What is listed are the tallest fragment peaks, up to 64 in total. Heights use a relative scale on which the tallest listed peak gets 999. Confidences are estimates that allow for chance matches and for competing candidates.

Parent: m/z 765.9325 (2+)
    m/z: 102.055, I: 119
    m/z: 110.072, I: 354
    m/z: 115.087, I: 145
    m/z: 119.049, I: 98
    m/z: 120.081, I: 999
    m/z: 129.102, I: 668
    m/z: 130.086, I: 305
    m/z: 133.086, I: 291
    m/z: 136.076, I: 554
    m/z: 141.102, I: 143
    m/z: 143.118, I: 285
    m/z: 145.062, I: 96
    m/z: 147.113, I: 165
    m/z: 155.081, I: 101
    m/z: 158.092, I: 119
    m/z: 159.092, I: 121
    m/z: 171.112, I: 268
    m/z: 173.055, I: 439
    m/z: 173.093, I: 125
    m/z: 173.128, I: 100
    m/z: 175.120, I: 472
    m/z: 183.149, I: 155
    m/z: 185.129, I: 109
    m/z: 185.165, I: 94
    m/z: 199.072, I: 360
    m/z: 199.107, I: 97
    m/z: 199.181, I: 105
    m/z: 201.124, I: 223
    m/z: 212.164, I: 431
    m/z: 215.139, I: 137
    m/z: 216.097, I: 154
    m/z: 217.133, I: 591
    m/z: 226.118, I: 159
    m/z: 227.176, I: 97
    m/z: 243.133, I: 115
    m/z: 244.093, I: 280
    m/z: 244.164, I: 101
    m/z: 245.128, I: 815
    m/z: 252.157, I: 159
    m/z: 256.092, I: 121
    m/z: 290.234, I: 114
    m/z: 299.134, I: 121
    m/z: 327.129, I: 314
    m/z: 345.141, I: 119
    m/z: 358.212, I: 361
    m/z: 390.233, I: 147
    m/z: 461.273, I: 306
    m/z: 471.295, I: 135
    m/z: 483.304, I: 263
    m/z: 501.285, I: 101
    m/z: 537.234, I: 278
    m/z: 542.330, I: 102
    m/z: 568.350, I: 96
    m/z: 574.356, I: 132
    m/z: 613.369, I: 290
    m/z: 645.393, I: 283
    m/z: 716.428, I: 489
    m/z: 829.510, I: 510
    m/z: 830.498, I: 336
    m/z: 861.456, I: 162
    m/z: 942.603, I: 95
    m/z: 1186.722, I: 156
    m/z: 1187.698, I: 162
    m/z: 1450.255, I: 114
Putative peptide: N[+0.9840]GATPFILAAIAGSVK [99%]
Intensity explained: 42%; Bonds covered: 11 of 15; Organism: Homo sapiens; Precursor neutral mass: 1529.850 Da
Interpreted peaks:
| m/z | ion |
|---|---|
| 147.113 | y1 |
| 390.233 | y4 |
| 461.273 | y5 |
| 574.356 | y6 |
| 645.393 | y7 |
| 716.428 | y8 |
| 829.510 | y9 |
| 942.603 | y10 |
| 1186.722 | y12 |
| 173.055 | b2 |
| 244.093 | b3 |
| 345.141 | b4 |
| 129.102 | y1-H2O |
| 130.086 | y1-NH3 |
| 327.129 | b4-H2O |
| 145.062 | a2 |
| 216.097 | a3 |
| 358.212 | int PFI |
| 471.295 | int PFIL |
| 542.330 | int PFILA |
| 613.369 | int PFILAA |
| 120.081 | imm. F |

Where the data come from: Source species: Homo sapiens. Sample conditions: material: primary fibroblasts; treatment: untreated control; extract: nuclear protein fraction; method: LC-MS/MS Q Exactive, data-dependent, label-free. The digestion used trypsin. The experiment used HCD for fragmentation.